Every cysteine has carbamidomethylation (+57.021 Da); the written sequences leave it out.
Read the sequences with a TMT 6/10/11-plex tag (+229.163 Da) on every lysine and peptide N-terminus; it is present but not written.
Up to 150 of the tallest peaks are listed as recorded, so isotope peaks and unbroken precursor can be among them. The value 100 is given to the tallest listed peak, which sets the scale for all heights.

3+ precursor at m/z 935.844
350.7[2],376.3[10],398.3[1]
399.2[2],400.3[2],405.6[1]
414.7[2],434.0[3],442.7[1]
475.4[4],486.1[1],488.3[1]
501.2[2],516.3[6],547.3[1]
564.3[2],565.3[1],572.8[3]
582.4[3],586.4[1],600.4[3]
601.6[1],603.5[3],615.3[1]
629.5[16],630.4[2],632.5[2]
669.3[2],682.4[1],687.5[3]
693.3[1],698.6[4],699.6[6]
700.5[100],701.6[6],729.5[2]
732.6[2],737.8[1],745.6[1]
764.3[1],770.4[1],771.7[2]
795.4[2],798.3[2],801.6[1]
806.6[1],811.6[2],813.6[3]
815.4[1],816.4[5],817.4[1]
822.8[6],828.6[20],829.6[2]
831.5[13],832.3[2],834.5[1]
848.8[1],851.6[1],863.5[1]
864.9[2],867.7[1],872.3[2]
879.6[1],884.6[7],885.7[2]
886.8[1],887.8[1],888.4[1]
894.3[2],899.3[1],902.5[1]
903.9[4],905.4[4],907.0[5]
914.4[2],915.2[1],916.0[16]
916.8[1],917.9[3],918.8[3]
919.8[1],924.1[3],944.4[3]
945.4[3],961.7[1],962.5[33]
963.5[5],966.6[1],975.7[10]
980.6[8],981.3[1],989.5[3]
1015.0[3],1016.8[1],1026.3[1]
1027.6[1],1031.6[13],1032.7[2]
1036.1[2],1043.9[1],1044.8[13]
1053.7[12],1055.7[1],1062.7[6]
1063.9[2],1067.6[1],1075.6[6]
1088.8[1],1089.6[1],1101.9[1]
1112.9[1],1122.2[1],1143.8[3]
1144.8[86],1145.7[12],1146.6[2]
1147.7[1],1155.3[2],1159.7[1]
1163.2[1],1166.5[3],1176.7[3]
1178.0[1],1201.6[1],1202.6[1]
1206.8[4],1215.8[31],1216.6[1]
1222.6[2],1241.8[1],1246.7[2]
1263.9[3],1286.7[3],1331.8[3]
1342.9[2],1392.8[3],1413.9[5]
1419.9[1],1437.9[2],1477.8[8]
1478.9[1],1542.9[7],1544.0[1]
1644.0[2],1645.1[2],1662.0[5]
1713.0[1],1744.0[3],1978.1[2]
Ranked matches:
* GITQPSAFIPTAESNSFQPQVK (confidence 99%)
Molecular formula: C121[13C]8H203N29[15N]2O38
Matched intensity: 64%
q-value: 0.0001
Species: Homo sapiens
Identified fragments: y1 376.3, y2 475.4, y3 603.5, b4 629.5, b4 M+1 630.4, y9^2 632.5, y4 700.5, y4 M+1 701.6, b6 813.6, y5 828.6, y5 M+1 829.6, y13^2 831.5, b7 884.6, b7 M+1 885.7, b16-18^2 907.0, b16^2 916.0, y6 975.7, b17-18^2 980.6, b17^2 989.5, b8 1031.6, b8 M+1 1032.7, b18-18^2 or y7-18 1044.8, b18^2 1053.7, y7 1062.7, b9 1144.8, b9 M+1 1145.7, y8 1176.7, b21-18^2 1206.8, b21^2 1215.8, b11 1342.9, y10 1392.8, b12 1413.9, b13 1542.9, b13 M+1 1544.0, y13 1662.0, b15 1744.0, b17 1978.1

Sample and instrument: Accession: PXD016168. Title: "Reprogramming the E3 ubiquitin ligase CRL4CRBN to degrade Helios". Taxonomy: Homo sapiens. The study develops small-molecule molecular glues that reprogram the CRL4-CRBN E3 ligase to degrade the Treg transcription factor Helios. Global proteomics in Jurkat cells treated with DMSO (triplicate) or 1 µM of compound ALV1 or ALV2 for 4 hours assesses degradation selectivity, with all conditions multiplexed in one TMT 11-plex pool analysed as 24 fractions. The sample: run type: fraction series; strain: Jurkat; material: cells; health: T-cell acute lymphoblastic leukemia cell line; time: 4 hours; tmt channels: vehicle (DMSO) x3, ALV1 1 µM, ALV2 1 µM; fraction: 14. The protease here was trypsin. Precursors were fragmented using CID; instrument: Orbitrap Fusion Lumos. Fragment tolerance: 0.5 m/z.